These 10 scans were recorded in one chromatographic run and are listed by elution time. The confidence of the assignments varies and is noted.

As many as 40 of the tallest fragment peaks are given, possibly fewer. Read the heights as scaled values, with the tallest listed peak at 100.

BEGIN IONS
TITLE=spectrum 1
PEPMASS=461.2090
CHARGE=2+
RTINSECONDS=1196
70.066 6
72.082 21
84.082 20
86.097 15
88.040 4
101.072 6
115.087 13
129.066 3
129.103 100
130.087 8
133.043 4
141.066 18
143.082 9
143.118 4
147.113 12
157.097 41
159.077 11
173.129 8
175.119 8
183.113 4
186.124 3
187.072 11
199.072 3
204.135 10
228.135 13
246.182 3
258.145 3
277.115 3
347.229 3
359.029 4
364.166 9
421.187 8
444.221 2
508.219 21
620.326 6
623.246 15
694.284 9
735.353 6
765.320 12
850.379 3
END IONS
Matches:
- GVAADSGC[Carbamidomethyl]GK (99%)
Termini: one end was not made by the enzyme
Fragment assignments: imm. V = 72.082 | imm. K-NH3 = 84.082 | imm. D = 88.040 | internal AA-CO = 115.087 | a2 = 129.103 | y1-NH3 = 130.087 | imm. C(cam) = 133.043 | internal AA = 143.082 | y1 = 147.113 | b2 = 157.097 | internal AD-CO = 159.077 | y2-H2O = 186.124 | internal AD = 187.072 | y2 = 204.135 | b3 = 228.135 | y3 = 364.166 | y4 = 421.187 | y5 = 508.219 | y6 = 623.246 | y7 = 694.284 | y8 = 765.320

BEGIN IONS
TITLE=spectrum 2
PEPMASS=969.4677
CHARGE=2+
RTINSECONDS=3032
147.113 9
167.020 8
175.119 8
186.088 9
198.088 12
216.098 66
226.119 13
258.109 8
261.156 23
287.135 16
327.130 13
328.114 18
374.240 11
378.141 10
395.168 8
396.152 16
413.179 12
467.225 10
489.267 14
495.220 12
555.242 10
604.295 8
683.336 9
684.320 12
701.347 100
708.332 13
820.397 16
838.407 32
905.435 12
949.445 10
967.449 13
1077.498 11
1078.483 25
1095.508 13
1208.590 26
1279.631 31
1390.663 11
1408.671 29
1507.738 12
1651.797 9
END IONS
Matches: no reliable match

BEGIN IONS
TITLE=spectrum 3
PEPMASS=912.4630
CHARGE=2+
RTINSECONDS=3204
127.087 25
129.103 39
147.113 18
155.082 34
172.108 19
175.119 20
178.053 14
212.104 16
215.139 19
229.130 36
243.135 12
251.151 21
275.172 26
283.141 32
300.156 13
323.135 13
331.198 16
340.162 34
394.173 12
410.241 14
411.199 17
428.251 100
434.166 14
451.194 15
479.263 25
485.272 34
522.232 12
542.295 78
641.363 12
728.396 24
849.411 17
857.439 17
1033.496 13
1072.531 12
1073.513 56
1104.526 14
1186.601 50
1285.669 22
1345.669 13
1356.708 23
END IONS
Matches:
- EIVHLQAGQC[Carbamidomethyl]GN[Deamidated]QIGAK (20%)
- EIVHLQAGQ[Deamidated]C[Carbamidomethyl]GNQIGAK (10%)
- EIVHLQAGQC[Carbamidomethyl]GNQ[Deamidated]IGAK (10%)
- other (60%)
Positional isomers that this scan does not fully resolve.
Fragment assignments (first sequence): y1-H2O = 129.103 | y1 = 147.113 | a2 = 215.139 | b2 = 243.135 | y3 = 275.172 | b4 = 479.263

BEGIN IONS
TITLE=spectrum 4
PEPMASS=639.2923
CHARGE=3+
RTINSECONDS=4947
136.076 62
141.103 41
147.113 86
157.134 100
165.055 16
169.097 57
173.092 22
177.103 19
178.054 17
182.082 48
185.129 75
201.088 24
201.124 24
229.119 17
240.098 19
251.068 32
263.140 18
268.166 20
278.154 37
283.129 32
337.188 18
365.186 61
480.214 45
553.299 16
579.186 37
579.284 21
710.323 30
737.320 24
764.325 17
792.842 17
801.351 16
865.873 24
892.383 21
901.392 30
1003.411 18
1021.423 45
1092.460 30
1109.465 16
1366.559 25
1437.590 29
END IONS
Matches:
- LAEQAERYDEMVDSMK picked at isotope +1 (85%)
- other (15%)
Fragment assignments: imm. Y = 136.076 | y1 = 147.113 | a2 = 157.134 | internal AE-CO = 173.092 | b2 = 185.129 | internal AE = 201.088 | y2 = 278.154 | y3 = 365.186 | y4 = 480.214 | y5 = 579.284 | y6 = 710.323 | y12++ = 737.320 | y13-NH3++ = 792.842 | y13++ = 801.351 | y14++ = 865.873 | y15-H2O++ = 892.383 | y15++ = 901.392

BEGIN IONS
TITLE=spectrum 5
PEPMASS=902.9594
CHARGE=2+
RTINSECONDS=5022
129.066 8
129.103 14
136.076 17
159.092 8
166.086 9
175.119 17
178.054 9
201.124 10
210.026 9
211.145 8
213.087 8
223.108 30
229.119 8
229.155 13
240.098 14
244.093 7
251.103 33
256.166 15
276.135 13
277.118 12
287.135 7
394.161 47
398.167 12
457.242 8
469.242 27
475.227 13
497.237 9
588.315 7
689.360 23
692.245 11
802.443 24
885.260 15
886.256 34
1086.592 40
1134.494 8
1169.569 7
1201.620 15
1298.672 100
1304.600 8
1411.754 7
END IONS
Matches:
- SYE[Methyl]LPDGQVITVGNE[Methyl]R (90%)
Fragment assignments: imm. Y = 136.076 | y1 = 175.119 | internal TV = 201.124 | internal LP = 211.145 | internal PD = 213.087 | a2 = 223.108 | b2 = 251.103 | b3 = 394.161 | internal PDGQ = 398.167 | internal PDGQV = 497.237 | y5 = 588.315 | y6 = 689.360 | y7 = 802.443 | y10 = 1086.592 | y11 = 1201.620 | y12 = 1298.672 | y13 = 1411.754

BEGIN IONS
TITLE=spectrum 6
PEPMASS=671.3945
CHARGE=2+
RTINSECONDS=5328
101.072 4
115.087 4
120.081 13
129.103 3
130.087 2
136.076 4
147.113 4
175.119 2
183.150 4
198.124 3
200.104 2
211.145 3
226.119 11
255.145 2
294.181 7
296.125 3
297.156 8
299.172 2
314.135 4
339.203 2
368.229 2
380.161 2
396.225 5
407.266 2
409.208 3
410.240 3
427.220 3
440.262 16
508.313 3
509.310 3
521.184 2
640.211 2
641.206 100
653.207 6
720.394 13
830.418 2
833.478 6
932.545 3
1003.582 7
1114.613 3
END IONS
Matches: not identified

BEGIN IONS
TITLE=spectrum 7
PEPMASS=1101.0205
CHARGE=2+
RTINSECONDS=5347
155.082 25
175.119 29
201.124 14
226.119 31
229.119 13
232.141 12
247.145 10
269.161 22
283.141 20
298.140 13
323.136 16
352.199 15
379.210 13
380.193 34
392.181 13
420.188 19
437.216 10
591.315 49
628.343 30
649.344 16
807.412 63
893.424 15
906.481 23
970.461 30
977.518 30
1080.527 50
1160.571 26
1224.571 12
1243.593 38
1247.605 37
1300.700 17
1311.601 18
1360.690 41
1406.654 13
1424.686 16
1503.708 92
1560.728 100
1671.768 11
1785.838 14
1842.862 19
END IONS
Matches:
- GGFPGPQGPYYCAVGTGNVFGR (99%)
Fragment assignments: internal PG = 155.082 | y1 = 175.119 | internal PQ = 226.119 | y2 = 232.141 | internal VF = 247.145 | internal GPQ = 283.141 | y3 = 379.210 | internal PGPQ = 380.193 | internal PGPQG = 437.216 | y6 = 649.344 | y8 = 807.412 | y17++ = 893.424 | y9 = 906.481 | y19++ = 970.461 | y10 = 977.518 | y11 = 1080.527 | y12 = 1243.593 | y13 = 1406.654 | y14 = 1503.708 | y15 = 1560.728 | y16-NH3 = 1671.768 | y17 = 1785.838 | y18 = 1842.862

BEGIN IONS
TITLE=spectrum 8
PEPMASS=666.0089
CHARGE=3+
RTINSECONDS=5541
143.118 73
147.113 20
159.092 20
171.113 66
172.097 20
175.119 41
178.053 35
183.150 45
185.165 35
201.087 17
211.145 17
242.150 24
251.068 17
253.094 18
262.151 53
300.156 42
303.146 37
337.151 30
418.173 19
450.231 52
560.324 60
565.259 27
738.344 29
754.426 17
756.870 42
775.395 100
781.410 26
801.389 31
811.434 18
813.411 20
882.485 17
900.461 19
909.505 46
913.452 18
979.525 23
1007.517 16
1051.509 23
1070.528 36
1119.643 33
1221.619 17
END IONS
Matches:
- GIAELGIYPAVDPLDSTSR + a sodium ion in place of a proton (+21.982 Da) (site open) (90%)
Fragment assignments: a2 = 143.118 | b2 = 171.113 | y1 = 175.119 | internal PL-CO = 183.150 | internal AE = 201.087 | internal PL = 211.145 | b3 = 242.150 | y2 = 262.151 | internal ELG = 300.156 | y4 = 450.231 | y5 = 565.259 | y14++ = 756.870 | y7 = 775.395 | y15++ = 813.411 | y17++ = 913.452 | b12 = 1221.619

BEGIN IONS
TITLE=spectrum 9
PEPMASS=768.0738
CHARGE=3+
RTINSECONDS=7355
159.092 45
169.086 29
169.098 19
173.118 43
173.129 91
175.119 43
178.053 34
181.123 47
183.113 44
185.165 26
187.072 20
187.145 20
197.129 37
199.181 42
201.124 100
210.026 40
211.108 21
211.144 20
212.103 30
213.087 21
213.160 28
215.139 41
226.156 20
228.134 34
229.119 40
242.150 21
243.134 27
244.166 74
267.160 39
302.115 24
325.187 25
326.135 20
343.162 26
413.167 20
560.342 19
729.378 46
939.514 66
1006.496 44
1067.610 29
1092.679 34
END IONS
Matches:
- SIN[Deamidated]PDEAVAYGAAVQAAILKGDK (35%)
- SINPDEAVAYGAAVQ[Deamidated]AAILKGDK (10%)
- SINPDEAVAYGAAVQAAILKGDK picked at isotope +1 (10%)
- other (45%)
The 1 Da shift has two readings: isotope or deamidation.
Fragment assignments (first sequence): a2 = 173.129 | b2-H2O = 183.113 | b2 = 201.124 | y5 = 560.342

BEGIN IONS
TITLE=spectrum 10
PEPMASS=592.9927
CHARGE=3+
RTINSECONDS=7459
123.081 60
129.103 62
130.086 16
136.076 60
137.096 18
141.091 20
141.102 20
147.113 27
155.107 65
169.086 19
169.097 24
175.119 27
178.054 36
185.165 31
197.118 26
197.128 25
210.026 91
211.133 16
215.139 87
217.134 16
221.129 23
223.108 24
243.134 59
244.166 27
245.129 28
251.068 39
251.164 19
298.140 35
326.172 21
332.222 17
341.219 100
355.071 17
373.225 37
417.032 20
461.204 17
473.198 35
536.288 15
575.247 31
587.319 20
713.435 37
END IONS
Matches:
- IDINFPAEYPFKPPK picked at isotope +1 (70%)
- other (30%)
Fragment assignments: y1-H2O = 129.103 | y1-NH3 = 130.086 | imm. Y = 136.076 | y1 = 147.113 | y2 = 244.166 | internal PAE = 298.140 | y3 = 341.219 | internal PFK = 373.225 | internal PAEY = 461.204 | internal YPFK = 536.288 | y10++ = 587.319 | y6 = 713.435

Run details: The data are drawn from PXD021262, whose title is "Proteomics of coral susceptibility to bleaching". The sample: organism: Montipora capitata; material: coral tissue and skeletal matrix. Protein digestion was performed with trypsin. Instrument used: Q Exactive. Fragmentation used: HCD.